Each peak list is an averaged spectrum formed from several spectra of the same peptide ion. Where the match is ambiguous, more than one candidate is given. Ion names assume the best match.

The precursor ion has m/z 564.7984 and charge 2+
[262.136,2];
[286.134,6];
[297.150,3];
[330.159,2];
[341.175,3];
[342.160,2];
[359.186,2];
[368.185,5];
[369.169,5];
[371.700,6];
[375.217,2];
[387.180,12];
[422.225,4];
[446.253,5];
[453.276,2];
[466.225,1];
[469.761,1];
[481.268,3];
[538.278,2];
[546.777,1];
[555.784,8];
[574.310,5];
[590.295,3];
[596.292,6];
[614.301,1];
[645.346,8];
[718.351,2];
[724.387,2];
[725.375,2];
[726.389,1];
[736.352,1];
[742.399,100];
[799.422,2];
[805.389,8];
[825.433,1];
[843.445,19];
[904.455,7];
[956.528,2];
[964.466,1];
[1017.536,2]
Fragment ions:
- 262.136: y2
- 375.217: y3
- 446.253: y4
- 574.310: y5
- 645.346: y6
- 742.399: y7
- 371.700: y7++
- 843.445: y8
- 422.225: y8++
- 956.528: y9
- 286.134: b3
- 387.180: b4
- 724.387: y7-H2O
- 725.375: y7-NH3
- 825.433: y8-H2O
- 469.761: y9-H2O++
- 369.169: b4-H2O
- 466.225: b5-H2O
- 736.352: b8-H2O
- 964.466: b10-H2O
- 359.186: a4
- 555.784: precursor-H2O++
- 297.150: int. PAQ
- 330.159: int. DLT
- 368.185: int. PAQA
- 481.268: int. PAQAL
- 596.292: int. PAQALD
- 726.389: y7-NH3 iso1
Suggested sequence: GDLTPAQALDK
P(correct): 99%
PTMs: none
Cleavages seen: 8 of 10
Organism: Zea mays

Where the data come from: Derived from Zea mays. Fragmentation by CID.